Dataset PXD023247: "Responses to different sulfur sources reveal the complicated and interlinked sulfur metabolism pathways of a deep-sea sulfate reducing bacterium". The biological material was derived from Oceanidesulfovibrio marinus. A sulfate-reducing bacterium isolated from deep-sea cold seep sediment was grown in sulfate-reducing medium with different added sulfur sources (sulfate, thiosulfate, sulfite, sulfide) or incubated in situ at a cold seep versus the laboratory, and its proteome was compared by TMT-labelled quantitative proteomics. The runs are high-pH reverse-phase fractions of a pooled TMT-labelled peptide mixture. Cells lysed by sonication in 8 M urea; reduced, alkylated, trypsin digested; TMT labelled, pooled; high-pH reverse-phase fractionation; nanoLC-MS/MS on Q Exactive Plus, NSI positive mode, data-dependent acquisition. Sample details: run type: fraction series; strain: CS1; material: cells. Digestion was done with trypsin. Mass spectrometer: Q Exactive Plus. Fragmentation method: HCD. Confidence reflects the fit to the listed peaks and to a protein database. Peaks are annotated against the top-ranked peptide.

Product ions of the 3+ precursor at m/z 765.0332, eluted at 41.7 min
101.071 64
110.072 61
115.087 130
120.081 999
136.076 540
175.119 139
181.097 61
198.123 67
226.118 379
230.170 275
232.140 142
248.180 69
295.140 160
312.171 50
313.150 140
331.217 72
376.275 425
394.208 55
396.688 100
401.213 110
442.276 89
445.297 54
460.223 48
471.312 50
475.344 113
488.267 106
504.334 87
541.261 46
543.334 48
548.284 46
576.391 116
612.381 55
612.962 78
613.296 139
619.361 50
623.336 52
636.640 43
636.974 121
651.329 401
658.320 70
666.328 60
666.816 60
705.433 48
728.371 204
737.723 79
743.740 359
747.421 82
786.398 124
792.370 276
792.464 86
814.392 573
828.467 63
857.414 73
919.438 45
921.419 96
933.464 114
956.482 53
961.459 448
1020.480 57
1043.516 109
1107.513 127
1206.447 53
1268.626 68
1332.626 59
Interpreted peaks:
m/z 175.12: y1 +R
m/z 401.21: y3 +PE
m/z 548.28: y4 +F
m/z 792.37: y6 +PM(+15.99)
m/z 396.69: y6^2
m/z 921.42: y7 +E
m/z 1020.48: y8 +V
m/z 1107.51: y9 +S
m/z 1332.63: y11 +PQ
m/z 666.82: y11^2
m/z 488.27: b3 +(+229.16)-GNS
m/z 651.33: b4 +Y
m/z 814.39: b5 +Y
m/z 961.46: b6 +F
m/z 728.37: y6-CH4SO
m/z 857.41: y7-CH4SO
m/z 956.48: y8-CH4SO
m/z 1043.52: y9-CH4SO
m/z 1268.63: y11-CH4SO
m/z 623.34: a4
m/z 786.40: a5
m/z 933.46: a6
m/z 198.12: internal-PQ-CO
m/z 226.12: internal-PQ
m/z 295.14: internal-PQS-H2O
m/z 313.15: internal-PQS
m/z 541.26: internal-PQSVE
m/z 101.07: imm(Q)
m/z 120.08: imm(F)
m/z 136.08: imm(Y)
m/z 230.17: intact tag
Proposed peptide: (+229.16)-GNSYYFPQSVEPM(+15.99)FPER (confident)
Formula: C102[13C]4H150N23[15N]O31S; Calculated monoisotopic mass: 2292.0724 Da; Mass error: +2.3 ppm; Explained intensity: 66%; Cleavages seen: 11 of 16; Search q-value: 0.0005; Source protein: Ribonuclease R (rnr, A0ABX6N9Z5); Residues: 317-333; Species: Oceanidesulfovibrio marinus